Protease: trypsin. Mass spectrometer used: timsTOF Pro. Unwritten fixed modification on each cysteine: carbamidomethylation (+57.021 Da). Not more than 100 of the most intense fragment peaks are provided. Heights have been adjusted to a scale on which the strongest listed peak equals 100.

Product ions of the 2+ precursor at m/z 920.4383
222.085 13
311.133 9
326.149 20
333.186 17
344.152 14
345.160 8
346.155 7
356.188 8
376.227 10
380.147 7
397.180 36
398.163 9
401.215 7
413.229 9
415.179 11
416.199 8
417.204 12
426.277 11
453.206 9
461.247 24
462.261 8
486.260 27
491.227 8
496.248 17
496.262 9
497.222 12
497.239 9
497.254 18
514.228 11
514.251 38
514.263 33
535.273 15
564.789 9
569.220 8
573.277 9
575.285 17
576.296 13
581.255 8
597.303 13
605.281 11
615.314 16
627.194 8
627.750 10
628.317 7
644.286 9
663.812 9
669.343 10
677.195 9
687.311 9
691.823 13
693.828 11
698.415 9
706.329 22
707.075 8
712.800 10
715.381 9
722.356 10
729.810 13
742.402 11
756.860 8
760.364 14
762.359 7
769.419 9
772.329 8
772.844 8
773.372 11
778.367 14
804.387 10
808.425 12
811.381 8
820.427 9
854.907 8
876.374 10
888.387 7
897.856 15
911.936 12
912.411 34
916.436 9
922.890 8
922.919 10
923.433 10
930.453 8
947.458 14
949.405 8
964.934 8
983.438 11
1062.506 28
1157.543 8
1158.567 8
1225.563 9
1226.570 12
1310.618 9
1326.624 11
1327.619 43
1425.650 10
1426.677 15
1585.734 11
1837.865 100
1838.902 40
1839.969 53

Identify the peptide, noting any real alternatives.
NAASAVTYDQIMNQWK
Match probability: 0.99

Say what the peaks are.
ion	m/z
y2	333.186
y3	461.247
y4	575.285
y5	706.329
y7	947.458
y8	1062.506
y9	1225.563
y10	1326.624
y10++	663.812
y11	1425.650
b4	344.152
b6	514.263
b7	615.314
b8	778.367
y7-NH3	930.453
y15-NH3++	854.907
b4-H2O	326.149
b5-H2O	397.180
b5-NH3	398.163
b6-H2O	496.248
b6-NH3	497.239
b7-H2O	597.303
b8-H2O	760.364
b9-NH3	876.374
a6	486.260
p-NH3++	911.936
y9 isotope	1226.570

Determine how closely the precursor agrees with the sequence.
The theoretical value, m/z 920.4383, yields a relative error of 0.0 ppm.